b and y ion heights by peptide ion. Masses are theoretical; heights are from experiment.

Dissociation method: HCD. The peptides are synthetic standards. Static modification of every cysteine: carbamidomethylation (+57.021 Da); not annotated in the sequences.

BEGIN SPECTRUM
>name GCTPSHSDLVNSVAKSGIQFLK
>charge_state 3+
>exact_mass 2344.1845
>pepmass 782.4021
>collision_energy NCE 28
Peak	mz	Abund	Annotation
1	147.1128	327	y1
2	218.0594	232	b2
3	260.1969	157	y2
4	319.1071	173	b3
5	407.2653	136	y3
6	460.7818	126	y8 2+
7	496.3004	149	y9 2+
8	545.8346	86	y10 2+
9	584.7562	87	b11 2+
10	589.3506	122	y11 2+
11	628.2722	227	b12 2+
12	646.3721	183	y12 2+
13	705.4294	141	y6
14	792.4614	581	y7
15	809.9618	111	y15 2+
16	853.4778	214	y16 2+
17	905.9412	100	b18 2+
18	920.5564	318	y8
19	922.0073	174	y17 2+
20	955.3938	116	b9
21	965.5233	156	y18 2+
22	969.9705	170	b19 2+
23	991.5935	587	y9
24	1014.0496	1000	y19 2+
25	1043.5048	175	b20 2+
26	1054.4623	246	b10
27	1064.5735	195	y20 2+
28	1354.6056	146	b13
29	1425.6427	140	b14
END SPECTRUM

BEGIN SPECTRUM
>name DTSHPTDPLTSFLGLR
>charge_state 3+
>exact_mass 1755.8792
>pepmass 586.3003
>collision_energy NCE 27
Peak	mz	Abund	Annotation
1	175.1190	50	y1
2	217.0819	19	b2
3	229.6579	7	y4 2+
4	288.2030	40	y2
5	303.1921	31	y5 2+
6	345.2245	469	y3
7	346.7081	31	y6 2+
8	377.6537	39	b7 2+
9	397.2320	83	y7 2+
10	426.1801	312	b8 2+
11	441.1729	93	b4
12	458.3085	534	y4
13	482.7222	120	b9 2+
14	502.3004	51	y9 2+
15	533.2460	192	b10 2+
16	538.2256	23	b5
17	576.7620	25	b11 2+
18	605.3770	410	y5
19	639.2733	44	b6
20	692.4090	690	y6
21	754.3002	674	b7
22	793.4567	1000	y7
23	851.3530	499	b8
24	906.5407	24	y8
25	964.4371	419	b9
26	1065.4847	43	b10
27	1152.5167	54	b11
28	1299.5852	29	b12
END SPECTRUM

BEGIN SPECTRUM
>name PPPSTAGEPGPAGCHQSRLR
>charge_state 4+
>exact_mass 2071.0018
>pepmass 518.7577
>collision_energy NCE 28
Peak	mz	Abund	Annotation
1	175.1190	17	y1
2	195.1128	14	b2
3	379.1976	21	b4
4	394.5367	228	y10 3+
5	398.7305	11	y6 2+
6	413.5439	24	y11 3+
7	445.8948	1000	y12 3+
8	480.2453	66	b5
9	507.2565	84	y8 2+
10	531.5952	11	y15 3+
11	542.7751	90	y9 2+
12	551.2824	93	b6
13	591.3015	475	y10 2+
14	608.3038	118	b7
15	619.8122	319	y11 2+
16	668.3386	793	y12 2+
17	732.8599	14	y13 2+
18	737.3464	341	b8
19	761.3706	21	y14 2+
20	891.4207	27	b10
END SPECTRUM

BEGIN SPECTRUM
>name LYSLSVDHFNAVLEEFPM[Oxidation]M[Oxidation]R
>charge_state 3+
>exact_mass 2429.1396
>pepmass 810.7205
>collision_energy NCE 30
Peak	mz	Abund	Annotation
1	175.1190	123	y1
2	277.1547	456	b2
3	283.6249	331	y4 2+
4	322.1544	40	y2
5	357.1591	166	y5 2+
6	364.1867	192	b3
7	469.1898	75	y3
8	566.2425	1000	y4
9	588.7878	26	b10 2+
10	624.3064	156	b11 2+
11	713.3109	417	y5
12	842.3535	327	y6
13	915.4570	67	b8
14	977.4453	39	y16 2+
15	1062.5255	72	b9
16	1077.5034	73	y18 2+
17	1084.4802	302	y8
18	1176.5684	108	b10
19	1247.6055	466	b11
20	1346.6740	316	b12
END SPECTRUM

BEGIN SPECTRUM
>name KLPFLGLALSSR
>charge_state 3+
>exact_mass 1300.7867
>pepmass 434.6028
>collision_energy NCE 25
Peak	mz	Abund	Annotation
1	175.1190	497	y1
2	231.6372	101	y4 2+
3	242.1863	100	b2
4	262.1510	136	y2
5	267.1557	109	y5 2+
6	323.6978	98	y6 2+
7	328.7101	61	b6 2+
8	349.1830	855	y3
9	385.2522	123	b7 2+
10	420.7707	143	b8 2+
11	462.2671	885	y4
12	486.3075	313	b4
13	530.8111	204	y10 2+
14	533.3042	1000	y5
15	599.3915	84	b5
16	646.3882	152	y6
17	656.4130	531	b6
18	703.4097	201	y7
19	769.4971	200	b7
20	840.5342	181	b8
END SPECTRUM

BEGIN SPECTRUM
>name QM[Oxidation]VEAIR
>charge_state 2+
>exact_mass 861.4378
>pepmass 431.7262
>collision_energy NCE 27
Peak	mz	Abund	Annotation
1	175.1190	282	y1
2	276.1013	91	b2
3	288.2030	165	y2
4	294.1792	48	y5 2+
5	359.2401	497	y3
6	367.6969	22	y6 2+
7	488.2827	723	y4
8	587.3511	1000	y5
9	734.3865	76	y6
END SPECTRUM